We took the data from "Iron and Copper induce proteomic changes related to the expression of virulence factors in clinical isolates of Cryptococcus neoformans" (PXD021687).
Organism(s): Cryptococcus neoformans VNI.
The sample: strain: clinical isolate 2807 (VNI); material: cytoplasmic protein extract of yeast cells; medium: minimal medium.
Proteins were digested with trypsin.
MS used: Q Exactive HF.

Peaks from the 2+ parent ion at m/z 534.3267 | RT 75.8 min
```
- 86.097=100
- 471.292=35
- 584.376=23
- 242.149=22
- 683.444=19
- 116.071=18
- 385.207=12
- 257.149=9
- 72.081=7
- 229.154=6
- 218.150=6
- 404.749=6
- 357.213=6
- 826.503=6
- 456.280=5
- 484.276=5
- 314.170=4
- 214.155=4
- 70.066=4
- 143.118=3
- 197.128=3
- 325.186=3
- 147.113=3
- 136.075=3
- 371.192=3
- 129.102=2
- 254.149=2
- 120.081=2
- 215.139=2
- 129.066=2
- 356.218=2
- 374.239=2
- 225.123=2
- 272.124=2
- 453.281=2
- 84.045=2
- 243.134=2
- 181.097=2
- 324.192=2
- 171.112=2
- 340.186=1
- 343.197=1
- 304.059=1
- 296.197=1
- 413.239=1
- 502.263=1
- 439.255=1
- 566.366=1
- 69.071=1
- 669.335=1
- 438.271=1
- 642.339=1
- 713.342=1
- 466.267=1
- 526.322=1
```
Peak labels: P immonium = 70.066; V immonium = 72.081; L/I immonium = 86.097; b2 = 129.066; y1-H2O = 129.102; internal GI-CO = 143.118; y1 = 147.113; internal GI = 171.112; a3 = 214.155; internal E(me)V-CO = 215.139; y2 = 218.150; internal E(me)V-H2O = 225.123; internal IE(me)-CO = 229.154; b3 = 242.149; internal E(me)V = 243.134; internal PGV = 254.149; internal IE(me) = 257.149; internal GIE(me) = 314.170; internal PGVA = 325.186; internal IE(me)V = 356.218; y4-NH3 = 357.213; y4 = 374.239; b4 = 385.207; y8-H2O++ = 404.749; internal GIE(me)V = 413.239; a5 = 456.280; b5-H2O = 466.267; y5 = 471.292; b5 = 484.276; y6 = 584.376; y7 = 683.444; y8 = 826.503
Peptide call: AGIE(me)VLPGVAK (confidence 90%)
Modified residues: methylation on E4; Elemental formula: C49H86N12O14; Theoretical neutral mass: 1066.6386 Da; Matched intensity: 85%; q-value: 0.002; Protein match: Probable phosphatase HAD1 (HAD1, J9VX38); Precursor neutral mass: 1066.639 Da